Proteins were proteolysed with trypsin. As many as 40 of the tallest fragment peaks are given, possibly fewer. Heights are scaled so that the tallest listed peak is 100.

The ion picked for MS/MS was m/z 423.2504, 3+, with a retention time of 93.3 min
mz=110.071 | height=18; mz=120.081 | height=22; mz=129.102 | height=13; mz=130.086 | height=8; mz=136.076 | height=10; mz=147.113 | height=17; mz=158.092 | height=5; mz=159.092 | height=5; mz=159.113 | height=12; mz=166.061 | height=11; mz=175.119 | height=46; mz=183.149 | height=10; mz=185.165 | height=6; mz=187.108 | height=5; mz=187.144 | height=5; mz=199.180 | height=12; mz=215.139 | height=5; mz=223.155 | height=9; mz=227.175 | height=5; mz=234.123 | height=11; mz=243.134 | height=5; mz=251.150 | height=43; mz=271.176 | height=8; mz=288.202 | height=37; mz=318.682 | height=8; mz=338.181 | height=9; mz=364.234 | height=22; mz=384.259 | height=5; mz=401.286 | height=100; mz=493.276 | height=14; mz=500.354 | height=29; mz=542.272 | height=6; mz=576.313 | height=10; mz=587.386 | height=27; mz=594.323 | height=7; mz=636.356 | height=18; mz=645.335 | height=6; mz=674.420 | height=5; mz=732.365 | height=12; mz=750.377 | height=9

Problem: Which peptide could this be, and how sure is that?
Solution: IHLETSSVLIR 0.99

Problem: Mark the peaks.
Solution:
110.071  H immonium
158.092  y1-NH3
159.113  internal SV-CO
175.119  y1
187.108  internal SV
199.180  internal LI-CO
215.139  internal LE-CO
223.155  a2
227.175  internal LI
243.134  internal LE
251.150  b2
271.176  y2-NH3
288.202  y2
364.234  b3
384.259  y3-NH3
401.286  y3
493.276  b4
500.354  y4
576.313  b5-H2O
587.386  y5
594.323  b5
674.420  y6
750.377  b7-H2O

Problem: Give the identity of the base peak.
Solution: The ion at m/z 401.286 is y3, corresponding to the last 3 residues (LIR), charge 1+.

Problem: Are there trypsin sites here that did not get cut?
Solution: Count: 0.